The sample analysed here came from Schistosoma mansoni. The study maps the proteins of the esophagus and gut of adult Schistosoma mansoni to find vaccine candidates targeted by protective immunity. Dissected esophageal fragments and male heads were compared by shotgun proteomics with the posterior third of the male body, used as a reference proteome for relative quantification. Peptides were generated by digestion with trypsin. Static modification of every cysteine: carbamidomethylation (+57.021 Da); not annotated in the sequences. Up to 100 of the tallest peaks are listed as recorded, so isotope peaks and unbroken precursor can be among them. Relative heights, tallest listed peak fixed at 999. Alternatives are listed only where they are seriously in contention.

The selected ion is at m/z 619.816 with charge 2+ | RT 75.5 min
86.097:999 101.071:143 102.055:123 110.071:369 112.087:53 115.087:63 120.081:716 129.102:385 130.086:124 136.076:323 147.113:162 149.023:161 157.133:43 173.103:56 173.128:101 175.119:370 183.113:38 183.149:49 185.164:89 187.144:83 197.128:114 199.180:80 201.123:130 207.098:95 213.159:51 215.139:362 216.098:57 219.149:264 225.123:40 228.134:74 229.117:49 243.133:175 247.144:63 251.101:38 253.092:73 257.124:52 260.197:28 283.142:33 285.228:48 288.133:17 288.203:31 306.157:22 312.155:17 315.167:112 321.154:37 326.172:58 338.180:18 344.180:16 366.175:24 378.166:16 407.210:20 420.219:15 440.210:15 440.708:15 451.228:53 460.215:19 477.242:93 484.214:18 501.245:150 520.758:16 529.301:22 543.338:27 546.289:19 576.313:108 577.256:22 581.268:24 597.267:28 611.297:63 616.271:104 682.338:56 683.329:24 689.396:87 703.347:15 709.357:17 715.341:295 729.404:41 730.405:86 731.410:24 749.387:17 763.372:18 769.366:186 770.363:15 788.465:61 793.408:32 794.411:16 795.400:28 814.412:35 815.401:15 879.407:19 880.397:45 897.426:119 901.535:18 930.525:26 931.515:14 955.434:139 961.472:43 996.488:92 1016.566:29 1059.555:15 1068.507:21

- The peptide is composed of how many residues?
  It has 11 residues.

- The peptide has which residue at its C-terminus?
  Arginine, written R.

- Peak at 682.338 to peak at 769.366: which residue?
  The distance between the peaks is 87.028, which fits the residue mass of serine (S), 87.032.

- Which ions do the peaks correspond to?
  175.119 is y1; 306.157 is y2; 407.210 is y3; 611.297 is y5; 682.338 is y6; 769.366 is y7; 897.426 is y8; 996.488 is y9; 243.133 is b2; 879.407 is y8-18; 880.397 is y8-17; 440.210 is y8-18(2+); 546.289 is y10-18(2+); 225.123 is b2-18; 814.412 is b8-18; 815.401 is b8-17; 102.055 is a1; 215.139 is a2; 216.098 is SAG internal; 315.167 is VQS internal; 86.097 is immonium L/I; 101.071 is immonium Q; 112.087 is immonium R-17; 120.081 is immonium F; 440.708 is y8-18(2+) isotope; 770.363 is y7 isotope

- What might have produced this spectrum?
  {"EIVQSAGFTMR": "99%"}

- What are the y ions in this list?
  y1, y2, y3, y5, y6, y7, y8 and y9.

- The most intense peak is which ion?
  At m/z 86.097 the ion is immonium L/I, which denotes the immonium ion of leucine or isoleucine.

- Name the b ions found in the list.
  b2.